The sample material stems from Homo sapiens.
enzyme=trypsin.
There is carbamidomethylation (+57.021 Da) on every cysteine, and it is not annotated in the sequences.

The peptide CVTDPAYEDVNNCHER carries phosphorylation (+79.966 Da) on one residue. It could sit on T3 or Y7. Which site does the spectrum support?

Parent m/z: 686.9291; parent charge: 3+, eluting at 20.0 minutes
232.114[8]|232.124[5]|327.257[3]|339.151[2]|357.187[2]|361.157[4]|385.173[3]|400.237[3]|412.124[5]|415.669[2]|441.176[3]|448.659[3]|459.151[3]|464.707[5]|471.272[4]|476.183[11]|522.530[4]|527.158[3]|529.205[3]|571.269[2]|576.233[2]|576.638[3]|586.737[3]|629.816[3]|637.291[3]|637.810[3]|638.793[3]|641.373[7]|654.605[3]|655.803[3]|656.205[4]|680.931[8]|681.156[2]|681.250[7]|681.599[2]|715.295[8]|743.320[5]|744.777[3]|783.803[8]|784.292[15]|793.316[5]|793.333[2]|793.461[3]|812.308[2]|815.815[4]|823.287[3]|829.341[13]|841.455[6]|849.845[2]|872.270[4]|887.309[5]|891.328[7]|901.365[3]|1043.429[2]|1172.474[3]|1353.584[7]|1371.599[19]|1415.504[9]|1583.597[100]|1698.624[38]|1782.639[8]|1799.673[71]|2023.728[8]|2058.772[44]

b4 at 476.183, y12 at 1583.597 and y13 at 1698.624 will fit Y7 but will not fit T3. CVTDPAY(ph)EDVNNCHER, with Y7 as the site.

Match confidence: high, 99%
Peak identities: y5 = 715.295 | y6 = 829.341 | y7^2 = 464.707 | y8 = 1043.429 | y9 = 1172.474 | y9^2 = 586.737 | y10 = 1415.504 | y12 = 1583.597 | y13 = 1698.624 | y14 = 1799.673 | b3 = 361.157 | b4 = 476.183 | b7 = 887.309 | y6-NH3 = 812.308 | y14-NH3 = 1782.639 | y14-H2O^2 = 891.328 | a2 = 232.114 | prec-H2O^3 = 680.931 | prec-NH3^3 = 681.250 | prec = 2058.772 | internal-TDPA = 385.173 | internal-PAY(ph) = 412.124 | internal-DPAY(ph) = 527.158